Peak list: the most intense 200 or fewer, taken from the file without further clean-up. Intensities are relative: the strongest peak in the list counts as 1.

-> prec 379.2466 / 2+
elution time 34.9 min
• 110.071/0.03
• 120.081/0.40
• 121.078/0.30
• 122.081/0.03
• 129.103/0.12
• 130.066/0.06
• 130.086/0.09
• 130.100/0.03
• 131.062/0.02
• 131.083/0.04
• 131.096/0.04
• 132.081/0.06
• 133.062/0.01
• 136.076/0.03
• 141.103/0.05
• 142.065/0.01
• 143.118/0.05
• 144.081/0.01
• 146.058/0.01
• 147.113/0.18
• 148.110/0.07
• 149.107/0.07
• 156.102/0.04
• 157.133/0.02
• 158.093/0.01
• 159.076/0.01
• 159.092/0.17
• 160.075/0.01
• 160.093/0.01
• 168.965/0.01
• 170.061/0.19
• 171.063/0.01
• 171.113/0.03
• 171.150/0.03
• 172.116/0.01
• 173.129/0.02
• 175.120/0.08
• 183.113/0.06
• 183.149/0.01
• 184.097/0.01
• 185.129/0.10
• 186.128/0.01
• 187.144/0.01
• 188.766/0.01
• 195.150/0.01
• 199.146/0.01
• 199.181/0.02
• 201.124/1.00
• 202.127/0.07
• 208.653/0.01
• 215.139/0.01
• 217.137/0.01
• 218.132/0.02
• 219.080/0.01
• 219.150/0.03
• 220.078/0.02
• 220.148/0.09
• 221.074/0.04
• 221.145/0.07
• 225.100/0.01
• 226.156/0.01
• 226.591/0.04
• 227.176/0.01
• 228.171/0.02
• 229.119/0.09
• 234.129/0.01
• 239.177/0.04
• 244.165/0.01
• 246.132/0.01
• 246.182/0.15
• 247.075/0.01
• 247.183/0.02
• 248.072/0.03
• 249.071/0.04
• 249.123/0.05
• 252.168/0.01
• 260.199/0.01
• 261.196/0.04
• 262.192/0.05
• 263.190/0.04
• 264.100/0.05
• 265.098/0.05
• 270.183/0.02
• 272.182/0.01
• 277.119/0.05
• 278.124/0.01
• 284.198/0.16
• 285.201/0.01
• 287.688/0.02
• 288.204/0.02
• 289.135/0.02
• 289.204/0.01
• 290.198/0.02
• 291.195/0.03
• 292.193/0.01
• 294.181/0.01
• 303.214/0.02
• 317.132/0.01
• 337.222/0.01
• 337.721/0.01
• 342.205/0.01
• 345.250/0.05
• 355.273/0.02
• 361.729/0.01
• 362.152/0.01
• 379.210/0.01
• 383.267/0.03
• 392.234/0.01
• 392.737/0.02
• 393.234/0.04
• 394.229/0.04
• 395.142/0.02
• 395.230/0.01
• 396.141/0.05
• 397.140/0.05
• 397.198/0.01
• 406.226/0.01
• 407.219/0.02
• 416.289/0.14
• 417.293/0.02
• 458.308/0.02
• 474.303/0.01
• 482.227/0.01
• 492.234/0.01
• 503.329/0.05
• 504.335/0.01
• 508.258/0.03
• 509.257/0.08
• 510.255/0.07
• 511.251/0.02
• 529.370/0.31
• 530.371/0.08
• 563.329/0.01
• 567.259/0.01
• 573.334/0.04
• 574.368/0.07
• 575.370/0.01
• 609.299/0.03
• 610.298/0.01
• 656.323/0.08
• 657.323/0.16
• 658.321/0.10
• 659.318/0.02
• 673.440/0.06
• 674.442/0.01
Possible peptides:
1) DIIAVVK (very likely, 95%)
Modified residues: none
Monoisotopic mass: 756.4745 Da
Precursor mass error: +5.4 ppm
Explained intensity: 36%
Backbone bonds with an ion: 5 of 6
Precursor neutral mass: 756.479 Da
Residues the ladder does not order: D1-I2
Annotated peaks: a2 = 201.124 | y5 = 529.370 | y1 = 147.113 | internal-IAV = 284.198 | y2 = 246.182 | y4 = 416.289 | y1-18 = 129.103 | y1-17 = 130.086 | b2 = 229.119 | y5 M+1 = 530.371 | a2 M+1 = 202.127 | y3 = 345.250 | internal-IAVV = 383.267 | y2-18 = 228.171 | y4 M+1 = 417.293 | y2 M+1 = 247.183 | internal-AVV = 270.183 | internal-IAV M+1 = 285.201 | b3 = 342.205

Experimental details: Species of origin: Arabidopsis thaliana. Recorded for this sample: strain: Col-0; genotype: wild type; treatment: 15N metabolic labelling. Proteins were subjected to digestion with trypsin. How were the spectra acquired? On Orbitrap Exploris 240, using HCD.